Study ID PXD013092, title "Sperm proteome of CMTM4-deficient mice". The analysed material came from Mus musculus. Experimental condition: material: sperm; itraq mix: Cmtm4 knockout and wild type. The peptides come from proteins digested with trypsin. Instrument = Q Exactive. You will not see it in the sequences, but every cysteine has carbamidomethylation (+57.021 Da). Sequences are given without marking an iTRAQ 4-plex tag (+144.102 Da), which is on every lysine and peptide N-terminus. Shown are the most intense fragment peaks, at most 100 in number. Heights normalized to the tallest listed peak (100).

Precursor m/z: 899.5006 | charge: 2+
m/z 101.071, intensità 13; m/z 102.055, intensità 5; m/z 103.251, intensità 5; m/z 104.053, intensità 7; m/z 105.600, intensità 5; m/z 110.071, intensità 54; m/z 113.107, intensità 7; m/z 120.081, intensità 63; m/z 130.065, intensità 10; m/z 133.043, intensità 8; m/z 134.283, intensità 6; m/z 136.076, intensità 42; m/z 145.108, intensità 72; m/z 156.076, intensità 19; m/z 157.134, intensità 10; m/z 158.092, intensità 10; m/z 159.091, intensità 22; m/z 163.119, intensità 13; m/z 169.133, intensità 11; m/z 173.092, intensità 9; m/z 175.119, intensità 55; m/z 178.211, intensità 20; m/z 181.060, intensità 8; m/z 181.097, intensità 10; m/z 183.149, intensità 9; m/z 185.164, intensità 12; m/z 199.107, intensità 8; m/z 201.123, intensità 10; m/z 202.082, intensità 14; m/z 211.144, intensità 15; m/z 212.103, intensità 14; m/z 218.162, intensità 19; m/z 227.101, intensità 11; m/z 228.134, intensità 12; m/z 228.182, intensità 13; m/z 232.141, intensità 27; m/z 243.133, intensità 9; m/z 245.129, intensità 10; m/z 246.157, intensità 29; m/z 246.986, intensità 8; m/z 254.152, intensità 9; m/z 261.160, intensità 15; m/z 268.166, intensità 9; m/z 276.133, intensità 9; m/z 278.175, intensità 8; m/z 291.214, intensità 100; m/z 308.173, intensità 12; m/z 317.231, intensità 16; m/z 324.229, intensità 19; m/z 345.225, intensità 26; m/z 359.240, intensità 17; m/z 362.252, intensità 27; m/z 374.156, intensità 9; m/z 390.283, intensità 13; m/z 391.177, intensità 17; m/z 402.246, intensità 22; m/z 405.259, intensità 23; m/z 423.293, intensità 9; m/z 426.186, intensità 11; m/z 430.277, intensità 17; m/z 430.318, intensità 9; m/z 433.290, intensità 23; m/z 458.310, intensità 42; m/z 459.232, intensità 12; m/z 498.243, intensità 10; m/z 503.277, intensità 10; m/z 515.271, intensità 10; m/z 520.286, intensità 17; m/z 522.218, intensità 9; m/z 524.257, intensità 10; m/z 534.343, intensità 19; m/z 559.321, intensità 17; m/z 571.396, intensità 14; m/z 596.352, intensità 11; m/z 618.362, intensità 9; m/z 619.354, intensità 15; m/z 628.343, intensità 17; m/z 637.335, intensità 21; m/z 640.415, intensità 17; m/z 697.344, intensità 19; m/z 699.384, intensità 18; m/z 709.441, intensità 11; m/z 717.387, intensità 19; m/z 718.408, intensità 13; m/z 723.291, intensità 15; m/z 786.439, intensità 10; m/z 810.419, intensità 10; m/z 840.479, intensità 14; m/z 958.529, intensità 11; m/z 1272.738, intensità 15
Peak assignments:
- y1 +K, 291.21
- y2 +A, 362.25
- y3 +A, 433.29
- y4 +Y, 596.35
- y5 +L, 709.44
- y6 +M, 840.48
- b1 +T, 246.16
- b2 +L, 359.24
- b3 +A, 430.28
- b4 +E, 559.32
- b6 +SA, 717.39
- b8 +LQ, 958.53
- y2-NH3, 345.23
- b5-H2O, 628.34
- b6-H2O, 699.38
- a1, 218.16
- imm(Q), 101.07
- imm(E), 102.06
- imm(M), 104.05
- imm(Y), 136.08
- intact tag, 145.11
Best match: TLAESALQMLYAAK
Reliability: 0.99
Alternatives: nothing close
Theoretical neutral mass: 1796.9950 Da | Precursor error: -4.6 ppm | Matched intensity: 34% | Bonds covered: 11 of 13 | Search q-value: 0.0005